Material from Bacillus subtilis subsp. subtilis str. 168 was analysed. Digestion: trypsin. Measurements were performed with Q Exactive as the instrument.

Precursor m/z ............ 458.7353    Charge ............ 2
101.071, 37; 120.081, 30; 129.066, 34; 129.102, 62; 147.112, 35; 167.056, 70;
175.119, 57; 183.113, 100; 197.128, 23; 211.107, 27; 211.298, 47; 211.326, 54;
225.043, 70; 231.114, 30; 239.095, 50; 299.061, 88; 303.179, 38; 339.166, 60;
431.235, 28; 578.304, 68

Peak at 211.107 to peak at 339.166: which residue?
It works out to 128.059, which fits glutamine (Q) (residue mass 128.059).

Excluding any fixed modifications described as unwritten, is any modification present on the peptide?
Yes. To report: cyclisation to pyroglutamate on the N-terminus.

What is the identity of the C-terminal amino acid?
R, arginine.

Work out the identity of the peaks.
101.071: imm(Q), 120.081: imm(F), 175.119: y1, 183.113: a2, 211.107: b2, 303.179: y2, 339.166: b3, 431.235: y3, 578.304: y4

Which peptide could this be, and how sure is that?
(pyro)-QVQFQQR
Confidence: high, 99%